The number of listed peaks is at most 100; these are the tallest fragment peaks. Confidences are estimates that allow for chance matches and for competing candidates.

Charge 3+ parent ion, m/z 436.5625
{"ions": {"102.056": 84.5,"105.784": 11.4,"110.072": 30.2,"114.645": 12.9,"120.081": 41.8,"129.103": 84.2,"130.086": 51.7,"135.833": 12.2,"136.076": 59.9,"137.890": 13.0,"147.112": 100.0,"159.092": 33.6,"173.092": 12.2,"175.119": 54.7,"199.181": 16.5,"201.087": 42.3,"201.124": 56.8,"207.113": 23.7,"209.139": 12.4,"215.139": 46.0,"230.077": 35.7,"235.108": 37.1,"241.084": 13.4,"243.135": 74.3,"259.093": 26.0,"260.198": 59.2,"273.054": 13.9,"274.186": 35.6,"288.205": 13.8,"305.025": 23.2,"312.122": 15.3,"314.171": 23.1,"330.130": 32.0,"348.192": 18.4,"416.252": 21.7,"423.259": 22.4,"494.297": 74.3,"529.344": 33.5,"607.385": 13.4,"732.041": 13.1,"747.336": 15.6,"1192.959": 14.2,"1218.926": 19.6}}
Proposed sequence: LEAEEEIAYIK
Probability: 0.50
Also possible: IEAEEEIAYIK [0.50]
Measured neutral mass: 1306.666 Da
What each peak is for the leading candidate: 102.06 -> imm E | 129.10 -> y1-H2O | 130.09 -> y1-NH3 | 136.08 -> imm Y | 147.11 -> y1 | 215.14 -> a2 | 243.14 -> b2 | 260.20 -> y2 | 312.12 -> EAE-H2O internal | 314.17 -> b3 | 330.13 -> EAE internal | 348.19 -> IAY internal | 423.26 -> y3 | 494.30 -> y4 | 607.39 -> y5

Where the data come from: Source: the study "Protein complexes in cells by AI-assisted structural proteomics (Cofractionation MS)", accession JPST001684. The specimen is from Bacillus subtilis subsp. subtilis str. 168. Recorded for this sample: strain: 168. Cleaved with trypsin. The instrument used was Q Exactive.